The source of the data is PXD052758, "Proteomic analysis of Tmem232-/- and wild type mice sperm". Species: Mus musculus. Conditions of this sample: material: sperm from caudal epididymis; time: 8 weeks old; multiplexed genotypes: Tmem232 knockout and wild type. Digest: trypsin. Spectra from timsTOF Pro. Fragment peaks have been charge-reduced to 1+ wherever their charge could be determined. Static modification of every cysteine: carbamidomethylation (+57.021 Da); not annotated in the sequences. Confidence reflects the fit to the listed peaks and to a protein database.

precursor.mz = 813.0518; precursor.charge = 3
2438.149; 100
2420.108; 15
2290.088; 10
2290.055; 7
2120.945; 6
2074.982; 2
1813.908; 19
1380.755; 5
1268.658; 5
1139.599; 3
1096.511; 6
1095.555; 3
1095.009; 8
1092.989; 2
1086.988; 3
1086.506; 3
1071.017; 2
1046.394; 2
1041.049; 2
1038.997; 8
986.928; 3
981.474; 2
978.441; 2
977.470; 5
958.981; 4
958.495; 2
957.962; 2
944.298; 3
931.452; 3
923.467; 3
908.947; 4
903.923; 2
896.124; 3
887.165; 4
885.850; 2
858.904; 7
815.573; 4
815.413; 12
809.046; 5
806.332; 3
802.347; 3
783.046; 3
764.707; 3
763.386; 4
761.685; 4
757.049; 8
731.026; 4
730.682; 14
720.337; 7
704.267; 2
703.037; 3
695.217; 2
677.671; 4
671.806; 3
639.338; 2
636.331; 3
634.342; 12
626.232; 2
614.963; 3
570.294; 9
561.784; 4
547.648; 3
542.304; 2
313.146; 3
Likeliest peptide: FTNCTCCIIKPHAISEGMLGK - very strong, 99%
Modifications: only the fixed ones
Intensity explained: 24%
Cleavages seen: 11 of 20
Source protein: Nucleoside diphosphate kinase homolog 7 (Nme7, Q9QXL8)
Residues: 255-275
Taxon: Mus musculus
Neutral mass: 2436.134 Da
Ion assignments:
m/z 561.784: y11-NH3^2
m/z 570.294: y11^2
m/z 634.342: y12^2
m/z 802.347: b13^2
m/z 858.904: b14^2
m/z 944.298: b7
m/z 986.928: b17-NH3^2
m/z 1086.506: y19-NH3^2
m/z 1095.009: y19^2
m/z 1139.599: y11
m/z 1380.755: y13
m/z 1813.908: y16
m/z 2074.982: y18
m/z 2120.945: b18
m/z 2290.088: y20